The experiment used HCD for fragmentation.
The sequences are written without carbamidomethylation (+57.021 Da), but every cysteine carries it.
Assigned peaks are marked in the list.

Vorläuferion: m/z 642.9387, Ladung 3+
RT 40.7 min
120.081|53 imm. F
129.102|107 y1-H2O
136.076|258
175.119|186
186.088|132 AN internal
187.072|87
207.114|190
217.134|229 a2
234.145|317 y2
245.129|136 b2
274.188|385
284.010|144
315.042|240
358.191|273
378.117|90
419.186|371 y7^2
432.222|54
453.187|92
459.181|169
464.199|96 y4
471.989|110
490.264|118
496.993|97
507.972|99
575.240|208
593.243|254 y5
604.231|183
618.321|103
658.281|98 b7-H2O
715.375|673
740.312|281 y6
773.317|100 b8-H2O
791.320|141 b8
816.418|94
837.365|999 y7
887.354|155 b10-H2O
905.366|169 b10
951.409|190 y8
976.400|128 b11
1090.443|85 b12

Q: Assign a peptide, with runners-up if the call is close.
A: PFGGSETN[Deamidated]GGANPFEDDSK
Est. probability: 99%
Next best: none

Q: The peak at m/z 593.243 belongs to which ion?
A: The ion y5 accounts for m/z 593.243: the last 5 residues (EDDSK), charge 1+.

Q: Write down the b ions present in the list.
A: b2, b8, b10, b11 and b12.

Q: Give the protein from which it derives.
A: Protein kinase C and casein kinase substrate in neurons protein 1 (PACSIN1, Q9BY11), residues 368 to 386.

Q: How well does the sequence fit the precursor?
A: Calc. m/z 642.9378, error +1.4 ppm.